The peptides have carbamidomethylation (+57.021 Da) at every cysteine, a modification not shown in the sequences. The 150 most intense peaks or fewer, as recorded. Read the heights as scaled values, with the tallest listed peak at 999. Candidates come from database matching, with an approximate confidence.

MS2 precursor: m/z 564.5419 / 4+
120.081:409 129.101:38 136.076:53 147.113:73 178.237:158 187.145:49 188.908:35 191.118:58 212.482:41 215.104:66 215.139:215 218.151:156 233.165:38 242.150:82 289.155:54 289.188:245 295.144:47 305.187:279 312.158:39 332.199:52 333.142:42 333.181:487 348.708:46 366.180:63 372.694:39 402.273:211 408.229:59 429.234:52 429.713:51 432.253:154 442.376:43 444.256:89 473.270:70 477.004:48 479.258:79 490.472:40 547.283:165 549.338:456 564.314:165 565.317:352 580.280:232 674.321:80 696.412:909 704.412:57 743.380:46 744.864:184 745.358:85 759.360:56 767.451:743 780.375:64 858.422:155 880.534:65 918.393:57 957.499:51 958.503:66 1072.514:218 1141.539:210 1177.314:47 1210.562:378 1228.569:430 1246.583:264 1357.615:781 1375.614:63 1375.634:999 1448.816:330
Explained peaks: imm F = 120.081 | y(1)-H2O = 129.101 | y(1) = 147.113 | int VD = 215.104 | y(2) = 218.151 | b(2) = 242.150 | y(3) = 289.188 | int FF = 295.144 | int LAF = 332.199 | y(6) 2+ = 348.708 | int AFF = 366.180 | y(4) = 402.273 | int FFL = 408.229 | b(8) 2+ = 429.713 | y(8)-NH3 2+ = 432.253 | b(9) 2+ = 479.258 | y(5) = 549.338 | b(11) 2+ = 580.280 | y(6) = 696.412 | b(14) 2+ = 744.864 | b(7) = 759.360 | y(7) = 767.451 | b(15) 2+ = 780.375 | b(8) = 858.422 | y(8) = 880.534 | b(9) = 957.499 | b(10) = 1072.514 | b(11)-H2O = 1141.539 | b(12)-H2O = 1228.569 | b(12) = 1246.583 | b(13)-H2O = 1357.615 | b(13) = 1375.614
Peptide candidates:
* LQDGAHHVVDSSELAFFLAAK, probability 0.99
Elemental formula: C102H155N27O31; Share of listed intensity explained: 59%; Bonds covered: 15 of 20; Species: Trichoplusia ni; Residues whose order the peaks leave open: L1-Q2, D3-H7

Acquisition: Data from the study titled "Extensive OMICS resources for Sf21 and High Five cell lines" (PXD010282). Species listed for the study: Spodoptera frugiperda and Trichoplusia ni. Sample conditions: strain: High Five; material: cells; extract: tryptic peptides, high pH reversed-phase prefractionated; method: MaxQuant Andromeda peak list, HCD FTMS. Peptides were generated by digestion with trypsin. Fragment m/z values are singly charged equivalents where a charge could be assigned, and as recorded otherwise.